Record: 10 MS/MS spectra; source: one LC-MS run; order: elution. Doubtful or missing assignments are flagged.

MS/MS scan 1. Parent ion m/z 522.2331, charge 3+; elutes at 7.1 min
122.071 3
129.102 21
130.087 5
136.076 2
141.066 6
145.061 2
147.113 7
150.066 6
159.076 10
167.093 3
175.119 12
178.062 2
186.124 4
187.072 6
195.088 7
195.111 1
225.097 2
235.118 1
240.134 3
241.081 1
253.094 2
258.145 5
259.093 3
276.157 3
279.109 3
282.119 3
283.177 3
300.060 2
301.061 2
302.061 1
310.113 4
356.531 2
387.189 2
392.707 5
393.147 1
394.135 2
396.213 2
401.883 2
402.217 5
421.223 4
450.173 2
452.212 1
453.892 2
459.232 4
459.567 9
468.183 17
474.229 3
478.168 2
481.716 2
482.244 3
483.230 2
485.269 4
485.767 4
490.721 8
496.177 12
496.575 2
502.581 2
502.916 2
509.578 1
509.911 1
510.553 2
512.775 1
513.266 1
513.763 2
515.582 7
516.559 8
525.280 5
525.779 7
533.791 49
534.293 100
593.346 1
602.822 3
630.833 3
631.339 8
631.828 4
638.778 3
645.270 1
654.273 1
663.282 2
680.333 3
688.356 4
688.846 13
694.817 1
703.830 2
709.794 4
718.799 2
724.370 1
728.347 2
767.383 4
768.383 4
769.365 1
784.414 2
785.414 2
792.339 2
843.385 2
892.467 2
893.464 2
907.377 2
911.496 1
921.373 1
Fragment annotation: {"147.113": "y_1", "276.157": "y_2", "663.282": "y_5", "792.339": "y_6", "921.373": "y_7", "654.273": "y_10²⁺", "718.799": "y_11²⁺", "258.145": "b_2", "387.189": "b_3", "645.270": "b_10²⁺", "709.794": "b_11²⁺", "129.102": "y_1-H2O", "130.087": "y_1-NH3", "240.134": "b_2-H2O", "516.559": "parent-NH3³⁺"}
Sequence: KEEKEEEEEEEK (45%); alternatively EEKEKEEEEEEK (45%)

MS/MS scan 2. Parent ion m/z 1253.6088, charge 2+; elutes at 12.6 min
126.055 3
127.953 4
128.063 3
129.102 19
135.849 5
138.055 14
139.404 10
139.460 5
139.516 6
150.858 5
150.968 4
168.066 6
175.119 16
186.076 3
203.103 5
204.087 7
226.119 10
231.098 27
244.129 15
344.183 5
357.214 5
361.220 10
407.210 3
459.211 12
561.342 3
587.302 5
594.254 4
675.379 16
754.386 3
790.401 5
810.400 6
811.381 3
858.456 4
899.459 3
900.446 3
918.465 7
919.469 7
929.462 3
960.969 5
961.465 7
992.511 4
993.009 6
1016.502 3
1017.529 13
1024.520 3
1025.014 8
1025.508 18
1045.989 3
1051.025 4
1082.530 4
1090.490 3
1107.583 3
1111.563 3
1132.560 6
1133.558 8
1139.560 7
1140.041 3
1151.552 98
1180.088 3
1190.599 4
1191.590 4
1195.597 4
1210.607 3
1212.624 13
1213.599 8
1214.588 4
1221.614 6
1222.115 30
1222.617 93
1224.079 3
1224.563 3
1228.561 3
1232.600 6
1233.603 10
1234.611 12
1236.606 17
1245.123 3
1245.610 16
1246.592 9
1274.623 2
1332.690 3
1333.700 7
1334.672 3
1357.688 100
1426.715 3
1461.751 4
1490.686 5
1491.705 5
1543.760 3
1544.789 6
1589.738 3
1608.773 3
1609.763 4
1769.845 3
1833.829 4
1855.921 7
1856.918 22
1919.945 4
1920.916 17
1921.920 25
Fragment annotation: {"175.119": "y_1", "361.220": "y_3", "561.342": "y_5", "675.379": "y_6", "790.401": "y_7", "918.465": "y_8", "1017.529": "y_9", "1132.560": "y_10", "1233.603": "y_11", "1332.690": "y_12", "1919.945": "y_17", "1024.520": "y_18²⁺", "231.098": "b_2", "344.183": "b_3", "459.211": "b_4", "587.302": "b_5", "899.459": "b_8", "900.446": "y_8-H2O", "1589.738": "y_14-H2O", "1855.921": "y_17-CH4SO", "992.511": "y_18-CH4SO²⁺", "203.103": "a_2", "1221.614": "parent-CH4SO²⁺", "919.469": "y_8 iso1", "993.009": "y_18-CH4SO²⁺ iso1", "1133.558": "y_10 iso1", "1234.611": "y_11 iso1"}
Sequence: TEIDKPSQM[Oxidation]QVTDVQDNSISVR (99%)
Precursor error: +0.5 ppm

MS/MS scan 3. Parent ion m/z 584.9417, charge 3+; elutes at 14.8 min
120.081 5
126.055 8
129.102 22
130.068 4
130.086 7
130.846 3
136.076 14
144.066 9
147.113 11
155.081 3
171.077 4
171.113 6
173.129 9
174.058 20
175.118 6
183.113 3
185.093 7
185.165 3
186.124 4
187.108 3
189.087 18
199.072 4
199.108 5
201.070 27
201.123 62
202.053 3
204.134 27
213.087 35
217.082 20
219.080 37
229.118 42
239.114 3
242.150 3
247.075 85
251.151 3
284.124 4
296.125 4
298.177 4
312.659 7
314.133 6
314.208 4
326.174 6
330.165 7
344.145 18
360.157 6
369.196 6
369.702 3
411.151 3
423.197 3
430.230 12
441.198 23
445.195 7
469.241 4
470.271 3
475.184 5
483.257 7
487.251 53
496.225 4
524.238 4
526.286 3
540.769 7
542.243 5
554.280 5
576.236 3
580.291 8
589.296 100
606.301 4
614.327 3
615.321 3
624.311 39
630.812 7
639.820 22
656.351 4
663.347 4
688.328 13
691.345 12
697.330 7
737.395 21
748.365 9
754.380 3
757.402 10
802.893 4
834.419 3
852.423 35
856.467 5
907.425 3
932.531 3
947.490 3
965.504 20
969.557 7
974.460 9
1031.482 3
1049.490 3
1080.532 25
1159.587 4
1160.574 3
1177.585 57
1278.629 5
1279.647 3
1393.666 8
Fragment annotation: {"147.113": "y_1", "204.134": "y_2", "430.230": "y_4", "487.251": "y_5", "624.311": "y_6", "312.659": "y_6²⁺", "737.395": "y_7", "852.423": "y_8", "965.504": "y_9", "483.257": "y_9²⁺", "1080.532": "y_10", "540.769": "y_10²⁺", "1177.585": "y_11", "589.296": "y_11²⁺", "1278.629": "y_12", "639.820": "y_12²⁺", "1393.666": "y_13", "697.330": "y_13²⁺", "247.075": "b_2", "360.157": "b_3", "475.184": "b_4", "576.236": "b_5", "129.102": "y_1-H2O", "130.086": "y_1-NH3", "186.124": "y_2-H2O", "187.108": "y_2-NH3", "469.241": "y_5-H2O", "606.301": "y_6-H2O", "834.419": "y_8-H2O", "947.490": "y_9-H2O", "580.291": "y_11-H2O²⁺", "630.812": "y_12-H2O²⁺", "688.328": "y_13-H2O²⁺", "219.080": "a_2", "155.081": "int(GP)", "171.113": "int(TP-CO)", "185.093": "int(PD-CO)", "189.087": "int(DT-CO)", "199.072": "int(DT-H2O)", "199.108": "int(TP)", "213.087": "int(PD)", "217.082": "int(DT)", "229.118": "int(DI)", "251.151": "int(IH)", "284.124": "int(GPE)", "296.125": "int(DTP-H2O)", "314.133": "int(DTP)", "326.174": "int(PDI)", "330.165": "int(IDT)", "344.145": "int(DID)", "423.197": "int(DIHG)", "441.198": "int(PDID)", "445.195": "int(DIDT)", "554.280": "int(PDIDI)", "691.345": "int(PDIDIH)"}
Sequence: MDIDTPDIDIHGPEGK (99%)
Precursor error: -0.2 ppm
Likely also present: TVLVTWTPPR (2+), giving y_1 175.118, b_2 201.123, b_3 314.208, y_4 470.271, y_5 656.351, y_6 757.402, y_7 856.467, y_8 969.557

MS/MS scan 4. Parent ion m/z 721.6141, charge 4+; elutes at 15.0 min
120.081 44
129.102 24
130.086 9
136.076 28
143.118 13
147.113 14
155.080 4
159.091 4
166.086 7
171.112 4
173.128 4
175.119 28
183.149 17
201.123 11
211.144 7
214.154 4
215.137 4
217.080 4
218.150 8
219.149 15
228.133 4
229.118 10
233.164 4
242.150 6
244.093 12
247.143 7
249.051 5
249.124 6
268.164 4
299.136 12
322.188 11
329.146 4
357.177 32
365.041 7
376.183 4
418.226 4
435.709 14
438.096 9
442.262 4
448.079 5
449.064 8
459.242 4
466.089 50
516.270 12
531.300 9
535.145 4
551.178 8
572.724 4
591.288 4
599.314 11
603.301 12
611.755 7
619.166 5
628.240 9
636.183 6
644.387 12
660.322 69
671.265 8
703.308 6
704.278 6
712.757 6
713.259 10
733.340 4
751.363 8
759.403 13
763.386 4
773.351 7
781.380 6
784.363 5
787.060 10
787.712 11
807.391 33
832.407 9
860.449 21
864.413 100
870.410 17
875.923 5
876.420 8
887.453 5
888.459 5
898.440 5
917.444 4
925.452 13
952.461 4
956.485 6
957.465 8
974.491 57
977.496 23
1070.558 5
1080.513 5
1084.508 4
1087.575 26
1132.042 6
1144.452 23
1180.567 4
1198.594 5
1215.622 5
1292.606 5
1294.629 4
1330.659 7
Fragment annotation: {"147.113": "y_1", "218.150": "y_2", "418.226": "y_4", "644.387": "y_6", "1292.606": "y_12", "832.407": "y_15²⁺", "875.923": "y_16²⁺", "925.452": "y_17²⁺", "787.060": "y_22³⁺", "171.112": "b_2", "268.164": "b_3", "129.102": "y_1-H2O", "130.086": "y_1-NH3", "201.123": "y_2-NH3", "143.118": "a_2", "876.420": "y_16²⁺ iso1"}
Sequence: GLPLGSPPDSIVSPHHTSEDSELIAEAK (90%)
Precursor error: -0.9 ppm

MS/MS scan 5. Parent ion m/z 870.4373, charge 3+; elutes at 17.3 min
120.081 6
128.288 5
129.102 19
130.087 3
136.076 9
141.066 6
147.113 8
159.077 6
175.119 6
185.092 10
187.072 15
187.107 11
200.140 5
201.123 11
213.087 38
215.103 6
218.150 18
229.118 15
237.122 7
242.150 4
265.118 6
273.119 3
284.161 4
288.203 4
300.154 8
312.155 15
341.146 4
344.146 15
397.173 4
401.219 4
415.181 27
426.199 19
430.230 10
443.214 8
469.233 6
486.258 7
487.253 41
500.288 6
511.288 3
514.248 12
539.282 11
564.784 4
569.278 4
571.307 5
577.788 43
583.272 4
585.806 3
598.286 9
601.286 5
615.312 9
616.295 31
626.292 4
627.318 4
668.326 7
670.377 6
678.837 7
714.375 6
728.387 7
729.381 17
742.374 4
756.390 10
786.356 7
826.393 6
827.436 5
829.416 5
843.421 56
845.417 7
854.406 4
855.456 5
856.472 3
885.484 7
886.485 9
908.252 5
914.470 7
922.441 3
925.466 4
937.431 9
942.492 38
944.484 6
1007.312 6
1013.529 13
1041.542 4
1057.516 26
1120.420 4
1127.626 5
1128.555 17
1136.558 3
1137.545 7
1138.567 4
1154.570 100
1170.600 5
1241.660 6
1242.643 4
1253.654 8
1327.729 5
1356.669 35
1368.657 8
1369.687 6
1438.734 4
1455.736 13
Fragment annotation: {"147.113": "y_1", "218.150": "y_2", "430.230": "y_4", "487.253": "y_5", "616.295": "y_6", "729.381": "y_7", "843.421": "y_8", "942.492": "y_9", "1057.516": "y_10", "1154.570": "y_11", "577.788": "y_11²⁺", "1253.654": "y_12", "627.318": "y_12²⁺", "1368.657": "y_13", "187.072": "b_2", "300.154": "b_3", "415.181": "b_4", "514.248": "b_5", "601.286": "b_6", "786.356": "b_8", "914.470": "b_9", "1013.529": "b_10", "1128.555": "b_11", "564.784": "b_11²⁺", "1356.669": "b_13", "678.837": "b_13²⁺", "1455.736": "b_14", "129.102": "y_1-H2O", "130.087": "y_1-NH3", "200.140": "y_2-H2O", "201.123": "y_2-NH3", "598.286": "y_6-H2O", "826.393": "y_8-NH3", "925.466": "y_9-NH3", "1136.558": "y_11-H2O", "1137.545": "y_11-NH3", "569.278": "y_11-NH3²⁺", "397.173": "b_4-H2O", "583.272": "b_6-H2O", "159.077": "a_2", "486.258": "a_5", "185.092": "int(PD-CO)", "187.107": "int(VS)", "213.087": "int(PD)", "215.103": "int(DV)", "229.118": "int(DL)", "273.119": "int(SGQ)", "312.155": "int(DVP)", "341.146": "int(GPDA)", "344.146": "int(DLD)", "426.199": "int(PDVN)", "443.214": "int(DLDV)", "539.282": "int(PDVNI)", "668.326": "int(PDVNIE)"}
Sequence: ADLDVSGQKVDIDVPDVNIEGPDAK (99%)
Precursor error: +1.3 ppm

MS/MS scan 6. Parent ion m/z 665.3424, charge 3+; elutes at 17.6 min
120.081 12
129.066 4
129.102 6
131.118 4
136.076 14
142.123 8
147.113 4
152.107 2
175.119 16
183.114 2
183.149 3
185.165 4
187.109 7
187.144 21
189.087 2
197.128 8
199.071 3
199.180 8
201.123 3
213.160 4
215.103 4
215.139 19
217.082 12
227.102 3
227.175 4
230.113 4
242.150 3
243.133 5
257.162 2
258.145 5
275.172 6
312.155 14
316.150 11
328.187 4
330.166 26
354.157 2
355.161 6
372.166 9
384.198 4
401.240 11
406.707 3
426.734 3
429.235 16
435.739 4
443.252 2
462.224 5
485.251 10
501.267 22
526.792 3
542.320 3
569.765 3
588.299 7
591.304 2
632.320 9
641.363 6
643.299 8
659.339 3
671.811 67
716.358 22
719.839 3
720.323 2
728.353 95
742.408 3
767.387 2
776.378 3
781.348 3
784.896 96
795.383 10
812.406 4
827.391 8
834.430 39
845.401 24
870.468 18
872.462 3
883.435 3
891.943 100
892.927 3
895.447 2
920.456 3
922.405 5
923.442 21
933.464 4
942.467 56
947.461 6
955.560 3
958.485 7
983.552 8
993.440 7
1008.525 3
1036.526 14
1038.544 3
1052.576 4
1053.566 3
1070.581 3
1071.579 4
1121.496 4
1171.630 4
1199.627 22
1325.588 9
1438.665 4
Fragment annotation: {"147.113": "y_1", "275.172": "y_2", "501.267": "y_4", "588.299": "y_5", "659.339": "y_6", "716.358": "y_7", "845.401": "y_8", "958.485": "y_9", "1071.579": "y_10", "1199.627": "y_11", "372.166": "b_3", "485.251": "b_4", "632.320": "b_5", "795.383": "b_6", "923.442": "b_7", "462.224": "b_7²⁺", "1036.526": "b_8", "129.102": "y_1-H2O", "257.162": "y_2-H2O", "258.145": "y_2-NH3", "827.391": "y_8-H2O", "1053.566": "y_10-H2O", "354.157": "b_3-H2O", "767.387": "a_6", "895.447": "a_7", "1008.525": "a_8", "355.161": "int(PEQ)", "120.081": "F immonium", "136.076": "Y immonium"}
Sequence: SFHIFYQLIEGASPEQK (99%)
Precursor error: +5.4 ppm

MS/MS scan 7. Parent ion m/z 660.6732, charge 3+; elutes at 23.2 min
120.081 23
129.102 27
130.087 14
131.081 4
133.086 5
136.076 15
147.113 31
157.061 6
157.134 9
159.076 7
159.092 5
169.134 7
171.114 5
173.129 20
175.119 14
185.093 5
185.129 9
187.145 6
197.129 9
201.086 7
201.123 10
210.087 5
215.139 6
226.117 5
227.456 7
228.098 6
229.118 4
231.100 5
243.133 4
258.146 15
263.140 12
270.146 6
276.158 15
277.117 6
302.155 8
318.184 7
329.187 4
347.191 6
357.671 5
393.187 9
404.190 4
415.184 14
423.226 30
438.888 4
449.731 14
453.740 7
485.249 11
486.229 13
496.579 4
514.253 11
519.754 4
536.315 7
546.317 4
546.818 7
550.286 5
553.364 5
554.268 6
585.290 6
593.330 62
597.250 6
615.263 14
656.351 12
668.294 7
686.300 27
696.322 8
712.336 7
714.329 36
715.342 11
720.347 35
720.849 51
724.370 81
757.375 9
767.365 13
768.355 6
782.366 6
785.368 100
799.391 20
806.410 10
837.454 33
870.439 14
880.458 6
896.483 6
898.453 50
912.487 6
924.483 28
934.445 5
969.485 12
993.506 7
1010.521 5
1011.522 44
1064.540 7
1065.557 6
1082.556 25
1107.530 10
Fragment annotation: {"147.113": "y_1", "276.158": "y_2", "423.226": "y_3", "536.315": "y_4", "593.330": "y_5", "724.370": "y_6", "837.454": "y_7", "924.483": "y_8", "1011.522": "y_9", "1082.556": "y_10", "197.129": "b_2", "514.253": "b_5", "585.290": "b_6", "714.329": "b_7", "785.368": "b_8", "898.453": "b_9", "969.485": "b_10", "129.102": "y_1-H2O", "130.087": "y_1-NH3", "258.146": "y_2-H2O", "453.740": "y_8-H2O²⁺", "993.506": "y_9-H2O", "1064.540": "y_10-H2O", "696.322": "b_7-H2O", "767.365": "b_8-H2O", "169.134": "a_2", "757.375": "a_8", "131.081": "int(AS-CO)", "157.134": "int(AL-CO)", "159.076": "int(AS)", "171.114": "int(GL)", "173.129": "int(SL-CO)", "185.093": "int(PS)", "185.129": "int(AL)", "201.086": "int(EA)", "201.123": "int(SL)", "231.100": "int(TE)", "277.117": "int(FE)", "302.155": "int(LMG)", "318.184": "int(GLF)", "415.184": "int(PSTE)", "615.263": "int(PSTEAE)", "120.081": "F immonium"}
Sequence: VPSTEAEALASSLMGLFEK (95%)
Precursor error: +2.8 ppm

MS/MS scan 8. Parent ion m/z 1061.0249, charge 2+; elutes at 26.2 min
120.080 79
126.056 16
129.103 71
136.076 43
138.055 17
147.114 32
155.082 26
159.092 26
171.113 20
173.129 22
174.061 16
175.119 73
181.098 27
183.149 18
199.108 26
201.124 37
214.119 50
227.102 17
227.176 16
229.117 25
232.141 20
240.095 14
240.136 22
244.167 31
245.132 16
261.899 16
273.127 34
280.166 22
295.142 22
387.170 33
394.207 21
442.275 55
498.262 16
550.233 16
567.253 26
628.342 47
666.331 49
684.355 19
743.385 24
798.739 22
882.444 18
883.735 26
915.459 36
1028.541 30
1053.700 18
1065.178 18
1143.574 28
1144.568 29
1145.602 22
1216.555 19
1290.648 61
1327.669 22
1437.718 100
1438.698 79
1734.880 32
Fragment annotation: {"175.119": "y_1", "232.141": "y_2", "442.275": "y_4", "628.342": "y_6", "915.459": "y_9", "1028.541": "y_10", "1143.574": "y_11", "1290.648": "y_12", "1437.718": "y_13", "1734.880": "y_16", "174.061": "b_1", "273.127": "b_2", "387.170": "b_3", "567.253": "b_5-H2O", "666.331": "b_6-H2O", "245.132": "a_2", "171.113": "int(LG)", "173.129": "int(TV-CO)", "181.098": "int(PT-H2O)", "199.108": "int(PT)", "201.124": "int(TV)", "214.119": "int(VN)", "227.102": "int(EP)", "229.117": "int(DI)", "120.080": "F immonium", "1144.568": "y_11 iso1"}
Sequence: [Acetyl]-MVNPTVFFDITADGEPLGR (99%)
Precursor error: +4.9 ppm

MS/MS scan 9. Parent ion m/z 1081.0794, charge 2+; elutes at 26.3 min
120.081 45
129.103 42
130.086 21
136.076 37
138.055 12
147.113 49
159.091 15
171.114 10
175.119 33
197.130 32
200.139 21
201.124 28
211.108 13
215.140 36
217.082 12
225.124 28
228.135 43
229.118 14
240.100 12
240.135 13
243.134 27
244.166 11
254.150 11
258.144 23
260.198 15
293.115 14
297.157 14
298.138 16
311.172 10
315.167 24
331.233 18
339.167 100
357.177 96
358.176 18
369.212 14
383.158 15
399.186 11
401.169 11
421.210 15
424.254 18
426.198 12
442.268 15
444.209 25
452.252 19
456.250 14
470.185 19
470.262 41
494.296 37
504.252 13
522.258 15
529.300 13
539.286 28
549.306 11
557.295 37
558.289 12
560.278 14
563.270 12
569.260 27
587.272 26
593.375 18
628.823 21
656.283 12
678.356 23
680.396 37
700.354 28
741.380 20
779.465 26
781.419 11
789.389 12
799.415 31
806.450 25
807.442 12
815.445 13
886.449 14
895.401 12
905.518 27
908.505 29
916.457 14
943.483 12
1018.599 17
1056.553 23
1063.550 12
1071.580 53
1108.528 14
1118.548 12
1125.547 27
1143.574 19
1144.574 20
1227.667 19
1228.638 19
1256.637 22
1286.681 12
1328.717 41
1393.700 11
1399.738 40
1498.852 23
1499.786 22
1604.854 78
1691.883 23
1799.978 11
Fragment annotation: {"147.113": "y_1", "549.306": "y_5", "806.450": "y_8", "905.518": "y_9", "1018.599": "y_10", "1604.854": "y_16", "1691.883": "y_17", "243.134": "b_2", "357.177": "b_3", "470.262": "b_4", "557.295": "b_5", "1256.637": "b_12", "129.103": "y_1-H2O", "130.086": "y_1-NH3", "225.124": "b_2-H2O", "339.167": "b_3-H2O", "452.252": "b_4-H2O", "539.286": "b_5-H2O", "1125.547": "b_11-H2O", "215.140": "a_2", "442.268": "a_4", "529.300": "a_5", "1228.638": "a_12", "240.135": "int(SGL-H2O)", "258.144": "int(SGL)", "297.157": "int(NLS-H2O)", "315.167": "int(NLS)", "401.169": "int(PDST)", "587.272": "int(PDSTSV)"}
Sequence: EINLSPDSTSVIVSGLMVATK (99%)
Precursor error: +4.4 ppm

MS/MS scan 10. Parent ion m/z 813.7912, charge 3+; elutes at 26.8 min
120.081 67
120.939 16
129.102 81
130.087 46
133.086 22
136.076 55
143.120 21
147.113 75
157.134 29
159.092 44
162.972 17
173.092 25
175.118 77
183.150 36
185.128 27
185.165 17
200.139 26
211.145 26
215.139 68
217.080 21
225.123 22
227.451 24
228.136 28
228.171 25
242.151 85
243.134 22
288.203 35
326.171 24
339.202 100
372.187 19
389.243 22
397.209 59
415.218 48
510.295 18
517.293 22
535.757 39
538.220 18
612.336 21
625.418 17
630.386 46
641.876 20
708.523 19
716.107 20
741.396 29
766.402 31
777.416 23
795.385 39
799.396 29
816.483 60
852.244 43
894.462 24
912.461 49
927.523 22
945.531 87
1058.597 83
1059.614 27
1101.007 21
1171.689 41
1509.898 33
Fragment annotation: {"147.113": "y_1", "389.243": "y_3", "517.293": "y_4", "630.386": "y_5", "816.483": "y_7", "945.531": "y_8", "1058.597": "y_9", "1171.689": "y_10", "1509.898": "y_13", "243.134": "b_2", "415.218": "b_4", "129.102": "y_1-H2O", "130.087": "y_1-NH3", "927.523": "y_8-H2O", "641.876": "y_11-NH3²⁺", "225.123": "b_2-H2O", "326.171": "b_3-H2O", "397.209": "b_4-H2O", "510.295": "b_5-H2O", "912.461": "b_9-H2O", "215.139": "a_2", "339.202": "int(PIQ)"}
Sequence: EITAIESSVPIQLLESVLQELK (99%)
Precursor error: -0.1 ppm

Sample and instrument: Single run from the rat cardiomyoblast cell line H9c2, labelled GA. Sample details: strain: H9c2. The enzyme used for digestion was trypsin. The data were collected using HCD fragmentation.